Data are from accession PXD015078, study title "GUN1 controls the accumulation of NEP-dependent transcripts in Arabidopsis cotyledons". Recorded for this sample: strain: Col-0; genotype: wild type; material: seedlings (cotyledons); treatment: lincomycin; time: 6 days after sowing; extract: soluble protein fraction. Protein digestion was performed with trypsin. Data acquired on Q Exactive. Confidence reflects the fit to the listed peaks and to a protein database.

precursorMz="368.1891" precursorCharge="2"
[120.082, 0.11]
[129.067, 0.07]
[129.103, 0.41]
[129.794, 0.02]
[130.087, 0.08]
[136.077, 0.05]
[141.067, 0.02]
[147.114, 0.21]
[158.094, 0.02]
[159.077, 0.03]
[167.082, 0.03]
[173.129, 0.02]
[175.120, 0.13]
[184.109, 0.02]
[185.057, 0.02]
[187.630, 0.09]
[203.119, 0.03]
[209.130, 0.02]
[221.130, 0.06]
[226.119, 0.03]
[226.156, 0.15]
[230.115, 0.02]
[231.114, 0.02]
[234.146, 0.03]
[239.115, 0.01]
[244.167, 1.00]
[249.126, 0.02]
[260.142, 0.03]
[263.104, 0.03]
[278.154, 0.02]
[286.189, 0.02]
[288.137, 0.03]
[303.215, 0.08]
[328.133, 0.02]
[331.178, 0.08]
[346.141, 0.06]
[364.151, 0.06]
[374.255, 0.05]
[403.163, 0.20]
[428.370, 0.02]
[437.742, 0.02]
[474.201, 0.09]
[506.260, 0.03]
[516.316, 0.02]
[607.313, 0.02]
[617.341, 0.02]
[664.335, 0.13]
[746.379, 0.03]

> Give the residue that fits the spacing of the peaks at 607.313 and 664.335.
Gap 57.022: glycine (G), residue mass 57.021.

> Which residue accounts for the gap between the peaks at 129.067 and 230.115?
Measured gap 101.048 versus residue mass 101.048: a match to threonine (T).

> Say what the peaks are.
imm. F = 120.082 | b2 = 129.067 | y1-18 = 129.103 | y1-17 = 130.087 | int(GT-18) = 141.067 | y1 = 147.114 | int(GT) = 159.077 | int(TF-28) = 221.130 | y2-18 = 226.156 | b3 = 230.115 | int(TF-18) = 231.114 | y2 = 244.167 | int(TF) = 249.126 | int(FD) = 263.104 | int(TFD-18) = 346.141 | int(TFD) = 364.151 | b5-18 = 474.201 | y4 = 506.260 | y5 = 607.313 | y6 = 664.335

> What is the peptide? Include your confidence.
AGTFDPK
Probability: 98%

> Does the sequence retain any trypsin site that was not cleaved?
Missed sites: 0.

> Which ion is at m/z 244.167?
The signal at m/z 244.167 is annotated y2: the last 2 residues (PK), charge 1+.

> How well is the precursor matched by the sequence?
Taking 368.1872 as the calculated m/z, the error equals +5.1 ppm.

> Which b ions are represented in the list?
b2 and b3.